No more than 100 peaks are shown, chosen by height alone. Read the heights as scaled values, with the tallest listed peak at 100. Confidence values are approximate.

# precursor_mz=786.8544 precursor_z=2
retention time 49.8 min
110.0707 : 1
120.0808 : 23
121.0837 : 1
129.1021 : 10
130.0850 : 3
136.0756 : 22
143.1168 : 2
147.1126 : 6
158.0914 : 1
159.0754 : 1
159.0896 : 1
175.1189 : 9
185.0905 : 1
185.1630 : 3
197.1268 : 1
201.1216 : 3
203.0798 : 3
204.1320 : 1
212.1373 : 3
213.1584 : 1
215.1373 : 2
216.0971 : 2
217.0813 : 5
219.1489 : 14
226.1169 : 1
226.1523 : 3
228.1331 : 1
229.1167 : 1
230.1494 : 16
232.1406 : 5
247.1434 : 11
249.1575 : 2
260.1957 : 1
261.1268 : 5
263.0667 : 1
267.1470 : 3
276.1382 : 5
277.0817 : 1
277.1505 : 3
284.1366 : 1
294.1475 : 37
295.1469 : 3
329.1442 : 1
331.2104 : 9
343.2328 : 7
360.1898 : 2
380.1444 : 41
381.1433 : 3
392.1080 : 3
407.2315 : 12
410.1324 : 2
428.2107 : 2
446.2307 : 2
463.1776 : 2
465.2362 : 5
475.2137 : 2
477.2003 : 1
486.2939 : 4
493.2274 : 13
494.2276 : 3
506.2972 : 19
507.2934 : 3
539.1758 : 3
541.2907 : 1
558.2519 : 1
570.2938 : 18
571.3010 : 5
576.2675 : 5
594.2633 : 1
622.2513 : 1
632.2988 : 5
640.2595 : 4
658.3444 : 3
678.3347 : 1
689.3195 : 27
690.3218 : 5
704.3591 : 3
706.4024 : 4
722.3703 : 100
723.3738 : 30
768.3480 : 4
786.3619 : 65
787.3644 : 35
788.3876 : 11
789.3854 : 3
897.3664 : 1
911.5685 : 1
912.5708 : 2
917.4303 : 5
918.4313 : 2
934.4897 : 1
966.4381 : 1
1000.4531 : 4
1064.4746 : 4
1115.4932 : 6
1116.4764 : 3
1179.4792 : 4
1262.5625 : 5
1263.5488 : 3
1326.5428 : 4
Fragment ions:
- 175.1189: y1
- 232.1406: y2
- 331.2104: y3
- 446.2307: y4
- 632.2988: y6
- 689.3195: y7
- 917.4303: y9
- 1064.4746: y10
- 1179.4792: y11
- 1326.5428: y12
- 247.1434: b2
- 158.0914: y1-NH3
- 558.2519: y5-NH3
- 1115.4932: y11-CH4SO
- 1262.5625: y12-CH4SO
- 219.1489: a2
- 539.1758: internal FDM[+15.9949]E
- 120.0808: F immonium
- 121.0837: F immonium iso1
- 690.3218: y7 iso1
- 918.4313: y9 iso1
Peptide: VFFDM[+15.9949]EVGGEDVGR (prob. 99%)
PTMs: oxidation on M5; Chemical formula: C68H101N17O24S; Theoretical neutral mass: 1571.6926 Da; Protein: Peptidyl-prolyl cis-trans isomerase (PHATRDRAFT_34933, B7FX39); Precursor neutral mass: 1571.694 Da; Residues whose order the peaks leave open: V1-F2, E6-V7, G9-E10

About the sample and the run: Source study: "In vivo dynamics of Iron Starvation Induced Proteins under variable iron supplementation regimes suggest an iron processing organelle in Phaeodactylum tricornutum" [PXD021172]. Origin (species): Phaeodactylum tricornutum. Conditions of this sample: material: cells. The digesting enzyme was trypsin. Source instrument: Q Exactive Plus.